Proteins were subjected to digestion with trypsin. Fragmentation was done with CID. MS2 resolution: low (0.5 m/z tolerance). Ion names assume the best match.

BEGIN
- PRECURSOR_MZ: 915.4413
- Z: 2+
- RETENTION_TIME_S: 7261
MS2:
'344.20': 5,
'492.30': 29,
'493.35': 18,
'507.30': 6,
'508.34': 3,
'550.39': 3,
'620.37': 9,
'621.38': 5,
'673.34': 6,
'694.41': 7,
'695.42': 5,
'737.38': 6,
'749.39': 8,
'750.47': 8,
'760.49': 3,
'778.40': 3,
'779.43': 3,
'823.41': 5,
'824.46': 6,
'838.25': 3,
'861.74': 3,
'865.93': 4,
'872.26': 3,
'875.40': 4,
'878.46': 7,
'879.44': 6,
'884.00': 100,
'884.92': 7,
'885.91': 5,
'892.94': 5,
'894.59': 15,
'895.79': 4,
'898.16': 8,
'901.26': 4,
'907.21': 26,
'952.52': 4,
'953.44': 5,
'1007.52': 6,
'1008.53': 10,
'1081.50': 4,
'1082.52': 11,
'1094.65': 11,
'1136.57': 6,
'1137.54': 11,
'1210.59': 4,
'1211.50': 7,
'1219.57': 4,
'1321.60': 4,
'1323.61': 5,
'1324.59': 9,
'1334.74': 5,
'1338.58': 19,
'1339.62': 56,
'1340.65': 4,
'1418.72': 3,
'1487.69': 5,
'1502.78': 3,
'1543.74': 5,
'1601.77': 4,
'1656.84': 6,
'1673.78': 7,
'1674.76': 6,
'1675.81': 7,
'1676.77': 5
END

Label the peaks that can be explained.
492.30  y4+
694.41  y6+
823.41  y7+
952.52  y8+
1081.50  y9+
1210.59  y10+
1323.61  y11+
344.20  b1+
507.30  b2+
620.37  b3+
749.39  b4+
878.46  b5+
1007.52  b6+
1136.57  b7+
1338.58  b9+
1321.60  b9-NH3+
907.21  precursor-NH3++
508.34  b2+ M+1
621.38  b3+ M+1

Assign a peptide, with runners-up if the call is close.
(+229.16)-NYLEEEESDGFLR
Reliability: secure

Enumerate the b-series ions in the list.
b1, b2, b3, b4, b5, b6, b7 and b9.

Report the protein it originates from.
Transmembrane protein 59 (Tmem59, Q9QY73), residues 220 to 232.